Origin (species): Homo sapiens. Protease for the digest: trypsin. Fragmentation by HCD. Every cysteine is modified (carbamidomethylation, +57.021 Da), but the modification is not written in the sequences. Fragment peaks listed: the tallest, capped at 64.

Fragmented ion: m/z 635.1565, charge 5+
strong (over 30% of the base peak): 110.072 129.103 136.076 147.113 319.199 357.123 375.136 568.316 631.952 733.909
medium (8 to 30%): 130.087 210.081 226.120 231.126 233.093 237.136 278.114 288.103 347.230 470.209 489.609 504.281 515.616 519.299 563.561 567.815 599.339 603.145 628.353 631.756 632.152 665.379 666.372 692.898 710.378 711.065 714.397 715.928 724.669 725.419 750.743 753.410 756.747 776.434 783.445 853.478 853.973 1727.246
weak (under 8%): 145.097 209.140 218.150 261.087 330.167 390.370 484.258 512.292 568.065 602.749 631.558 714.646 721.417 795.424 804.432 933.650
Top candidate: YNKLKEKHSELVHVHAELLRKNADTAK (strong)
Modified residues: none | Theoretical neutral mass: 3170.7313 Da | Precursor error: +4.7 ppm | Share of listed intensity explained: 61% | Species: Homo sapiens
Labelled peaks: {"129.103": "y(1)-18", "136.076": "imm(Y)", "110.072": "imm(H)", "319.199": "y(3)", "147.113": "y(1)", "733.909": "y(13)(2+)", "631.952": "precursor-17(5+) iso1", "568.316": "y(15)(3+)", "489.609": "y(13)(3+)", "237.136": "int. VH", "130.087": "y(1)-17", "665.379": "y(12)(2+)", "632.152": "precursor-17(5+) iso2", "519.299": "b(4)", "783.445": "y(14)(2+)", "853.973": "b(14)(2+) iso1", "756.747": "y(20)(3+)", "631.756": "precursor-17(5+)", "711.065": "y(19)(3+)", "776.434": "b(6)", "278.114": "b(2)", "853.478": "b(14)(2+)", "330.167": "int. SEL", "261.087": "b(2)-17", "631.558": "precursor-18(5+)", "795.424": "b(13)-17(2+)", "512.292": "b(8)-18(2+)", "218.150": "y(2)", "209.140": "int. VH-28"}